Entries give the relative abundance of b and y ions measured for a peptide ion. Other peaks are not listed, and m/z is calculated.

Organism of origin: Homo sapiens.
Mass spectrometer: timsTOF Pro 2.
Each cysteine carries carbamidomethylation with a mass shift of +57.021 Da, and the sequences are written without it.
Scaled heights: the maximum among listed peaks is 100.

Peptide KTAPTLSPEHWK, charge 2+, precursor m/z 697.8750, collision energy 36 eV
[301.187 69] b3
[333.192 100] y2
[398.240 68] b4
[470.251 31] y3
[612.372 71] b6
[696.346 38] y5
[699.404 31] b7
[783.378 90] y6
[896.462 40] y7
[925.499 85] b9
[997.510 36] y8
[1062.558 72] b10
[1094.563 29] y9
[1165.600 14] y10
[1248.637 28] b11
[1266.648 36] y11

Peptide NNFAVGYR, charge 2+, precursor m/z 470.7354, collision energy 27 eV
[229.093 21] b2
[338.182 18] y2
[376.162 13] b3
[395.204 100] y3
[494.272 83] y4
[565.309 99] y5
[712.378 86] y6
[826.421 4] y7

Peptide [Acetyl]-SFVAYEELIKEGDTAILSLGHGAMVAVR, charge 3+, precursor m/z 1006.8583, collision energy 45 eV
[277.118 30] b2
[376.187 58] b3
[447.224 100] b4
[549.298 73] y11^2
[575.333 33] y5
[605.840 52] y12^2
[646.370 12] y6
[662.382 30] y13^2
[703.392 63] y7
[704.853 43] b12^2
[739.330 44] b6
[748.424 72] y15^2
[812.891 88] b14^2
[868.372 37] b7
[897.472 36] y9
[904.951 36] b16^2
[963.017 49] y19^2
[981.456 30] b8
[1010.556 30] y10
[1019.559 40] y20^2
[1094.540 15] b9
[1097.588 38] y11
[1210.672 42] y12
[1286.676 14] y24^2
[1523.726 60] b13

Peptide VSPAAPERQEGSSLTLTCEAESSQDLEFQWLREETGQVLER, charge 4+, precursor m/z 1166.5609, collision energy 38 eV
[304.162 70] y2
[426.235 30] b5
[608.818 13] y10^2
[648.813 86] b13^2
[701.394 54] y6
[705.355 35] b14^2
[755.878 81] b15^2
[802.442 77] y7
[812.420 34] b16^2
[862.944 71] b17^2
[895.963 100] y14^2
[931.484 13] y8
[942.960 33] b18^2
[1043.000 66] b20^2
[1074.540 58] y17^2
[1151.037 42] b22^2
[1182.085 13] y19^2
[1194.553 13] b23^2
[1225.601 14] y20^2
[1290.122 34] y21^2
[1325.641 14] y22^2
[1390.162 56] y23^2
[1470.177 14] y24^2
[1510.750 41] b15
[1520.701 13] y25^2

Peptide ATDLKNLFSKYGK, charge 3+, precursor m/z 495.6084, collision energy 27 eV
[204.134 35] y2
[288.119 40] b3
[291.666 35] y5^2
[365.200 32] y6^2
[367.198 78] y3
[421.742 31] y7^2
[478.764 40] y8^2
[495.293 44] y4
[529.298 17] b5
[542.811 78] y9^2
[582.325 100] y5
[599.353 53] y10^2
[643.341 62] b6
[656.867 28] y11^2
[669.856 31] b12^2
[707.390 17] y12^2
[729.393 71] y6
[756.425 35] b7
[842.477 37] y7
[903.493 7] b8
[956.520 42] y8
[990.525 22] b9
[1084.615 16] y9